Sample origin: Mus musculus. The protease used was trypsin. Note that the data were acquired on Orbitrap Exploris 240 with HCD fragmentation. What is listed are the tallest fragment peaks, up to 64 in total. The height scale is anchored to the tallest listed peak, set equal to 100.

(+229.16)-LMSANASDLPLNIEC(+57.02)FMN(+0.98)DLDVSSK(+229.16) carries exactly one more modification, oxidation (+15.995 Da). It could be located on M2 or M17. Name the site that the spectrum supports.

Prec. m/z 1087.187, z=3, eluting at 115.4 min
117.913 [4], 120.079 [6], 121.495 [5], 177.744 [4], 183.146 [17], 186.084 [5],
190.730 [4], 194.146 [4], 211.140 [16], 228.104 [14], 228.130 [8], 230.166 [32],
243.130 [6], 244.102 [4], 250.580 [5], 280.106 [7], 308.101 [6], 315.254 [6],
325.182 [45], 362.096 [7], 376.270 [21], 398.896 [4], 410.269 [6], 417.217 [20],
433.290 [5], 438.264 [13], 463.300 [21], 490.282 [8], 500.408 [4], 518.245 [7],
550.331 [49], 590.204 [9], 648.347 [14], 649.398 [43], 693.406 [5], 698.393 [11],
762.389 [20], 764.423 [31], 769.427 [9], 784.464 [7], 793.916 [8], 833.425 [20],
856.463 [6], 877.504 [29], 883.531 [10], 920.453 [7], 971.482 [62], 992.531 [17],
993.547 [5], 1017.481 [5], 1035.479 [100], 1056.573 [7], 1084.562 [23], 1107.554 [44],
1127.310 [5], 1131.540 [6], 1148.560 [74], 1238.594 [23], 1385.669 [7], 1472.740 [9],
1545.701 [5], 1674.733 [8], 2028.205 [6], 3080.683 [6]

Ion evidence (b8 at 1035.479, b9 at 1148.560 and y9 at 1238.594) fits M2, not M17. The site turns out to be M2: (+229.16)-LM(+15.99)SANASDLPLNIEC(+57.02)FMN(+0.98)DLDVSSK(+229.16).

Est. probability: 99%
Assignments:
- imm F, 120.079
- LP-CO internal, 183.146
- AN internal, 186.084
- LP internal, 211.140
- LN internal, 228.130
- tag ion, 230.166
- IE internal, 243.130
- C(+57.02)F-CO internal, 280.106
- C(+57.02)F internal, 308.101
- a1, 315.254
- PLN internal, 325.182
- MN(+0.98)D internal, 362.096
- y1, 376.270
- LPLN internal, 438.264
- y2, 463.300
- b2, 490.282
- y3, 550.331
- b4, 648.347
- y4, 649.398
- b5-CH4SO, 698.393
- b5, 762.389
- y5, 764.423
- b6-CH4SO, 769.427
- b6, 833.425
- b7-CH4SO, 856.463
- y6, 877.504
- b7, 920.453
- b8-CH4SO, 971.482
- y7, 992.531
- b8, 1035.479
- b9-CH4SO, 1084.562
- y8, 1107.554
- b9-NH3, 1131.540
- b9, 1148.560
- y9, 1238.594
- y10, 1385.669
- b12, 1472.740
- y12, 1674.733